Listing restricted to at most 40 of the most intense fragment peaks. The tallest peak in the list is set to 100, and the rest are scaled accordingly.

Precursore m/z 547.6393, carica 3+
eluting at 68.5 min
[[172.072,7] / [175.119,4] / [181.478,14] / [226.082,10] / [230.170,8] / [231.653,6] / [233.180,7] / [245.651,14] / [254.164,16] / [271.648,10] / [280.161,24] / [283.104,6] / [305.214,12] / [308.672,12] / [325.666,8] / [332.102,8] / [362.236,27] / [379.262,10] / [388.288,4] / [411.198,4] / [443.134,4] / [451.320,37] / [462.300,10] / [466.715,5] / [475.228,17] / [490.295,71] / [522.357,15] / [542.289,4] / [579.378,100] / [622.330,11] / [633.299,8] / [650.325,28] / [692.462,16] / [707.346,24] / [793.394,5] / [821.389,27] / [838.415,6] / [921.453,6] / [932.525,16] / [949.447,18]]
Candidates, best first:
- (+304.21)-GQC(+57.02)GNQIGAK(+304.21) (prob. 0.99)
Modifications: a TMTpro tag on the N-terminus, carbamidomethylation on C3 and a TMTpro tag on K10
Formula: C56[13C]14H119N17[15N]4O21S
Calculated monoisotopic mass: 1639.8961 Da
Precursor error: -0.0 ppm
Bonds covered: 9 of 9
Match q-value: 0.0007
Specificity: one end was not made by the enzyme
Order not shown by the fragments: none
Matched peaks: y3 (579.38) | b2 (490.30) | y1 (451.32) | b3 (650.33) | b1 (362.24) | b5 (821.39) | b4 (707.35) | b6 (949.45) | y4 (692.46) | y2 (522.36) | whole tag (305.21) | a3 (622.33) | a2 (462.30) | internal C(+57.02)GN (332.10) | b3-NH3 (633.30) | internal GN (172.07) | a6 (921.45) | a5 (793.39)

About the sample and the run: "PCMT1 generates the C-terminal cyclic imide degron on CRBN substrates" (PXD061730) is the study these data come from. Species listed for the study: Homo sapiens and Mus musculus. Experimental condition: run type: fraction series; material: hippocampus; tmt channels: wild type and Crbn knockout mice (4 each); fraction: 10. The protease here was trypsin. The instrument in this experiment was Orbitrap Eclipse; ions were fragmented by HCD.